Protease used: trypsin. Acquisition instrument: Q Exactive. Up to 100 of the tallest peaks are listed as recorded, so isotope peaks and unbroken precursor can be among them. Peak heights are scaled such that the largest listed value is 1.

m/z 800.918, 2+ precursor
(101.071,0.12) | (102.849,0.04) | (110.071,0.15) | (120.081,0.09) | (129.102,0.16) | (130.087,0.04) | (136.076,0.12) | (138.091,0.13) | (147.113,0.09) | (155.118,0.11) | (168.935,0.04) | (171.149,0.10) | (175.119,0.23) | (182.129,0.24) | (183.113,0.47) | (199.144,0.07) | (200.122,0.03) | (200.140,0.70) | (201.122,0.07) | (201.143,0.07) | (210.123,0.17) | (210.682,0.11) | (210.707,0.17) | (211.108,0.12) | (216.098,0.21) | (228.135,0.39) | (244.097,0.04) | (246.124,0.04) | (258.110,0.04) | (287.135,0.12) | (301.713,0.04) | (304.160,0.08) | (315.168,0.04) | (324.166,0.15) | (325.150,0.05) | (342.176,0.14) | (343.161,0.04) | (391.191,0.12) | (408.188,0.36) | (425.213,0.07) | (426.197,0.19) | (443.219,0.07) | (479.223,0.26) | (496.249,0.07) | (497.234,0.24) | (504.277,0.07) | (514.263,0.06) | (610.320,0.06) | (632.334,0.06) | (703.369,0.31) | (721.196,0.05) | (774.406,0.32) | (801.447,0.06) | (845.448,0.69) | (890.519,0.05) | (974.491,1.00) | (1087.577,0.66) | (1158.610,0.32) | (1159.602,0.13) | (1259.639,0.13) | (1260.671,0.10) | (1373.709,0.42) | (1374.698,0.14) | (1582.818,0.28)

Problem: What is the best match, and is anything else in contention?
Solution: QVNTALEAAAQLSER
Reliability: 0.99

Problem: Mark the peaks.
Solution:
ion	m/z
y1	175.119
y2	304.160
y3	391.191
y4	504.277
y5	632.334
y6	703.369
y7	774.406
y8	845.448
y9	974.491
y10	1087.577
y11	1158.610
y12	1259.639
y13	1373.709
b2	228.135
b3	342.176
b4	443.219
b5	514.263
y2-NH3	287.135
b2-H2O	210.123
b2-NH3	211.108
b3-H2O	324.166
b3-NH3	325.150
b4-H2O	425.213
b4-NH3	426.197
b5-H2O	496.249
b5-NH3	497.234
b6-NH3	610.320
a1	101.071
a2	200.140
int(LS-H2O)	183.113
int(LS)	201.122
int(NT)	216.098
int(VNT)	315.168
int(EAAA)	343.161
a2 isotope	201.143

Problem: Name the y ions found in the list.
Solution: y1, y2, y3, y4, y5, y6, y7, y8, y9, y10, y11, y12 and y13.

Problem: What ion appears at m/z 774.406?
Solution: m/z 774.406 represents y7, namely the last 7 residues (AAQLSER), charge 1+.

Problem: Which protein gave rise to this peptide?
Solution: Acetoin:2,6-dichlorophenolindophenol oxidoreductase subunit beta (acoB, O34591), residues 225 to 239.

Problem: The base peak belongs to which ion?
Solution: m/z 974.491 is y9: the last 9 residues (EAAAQLSER), charge 1+.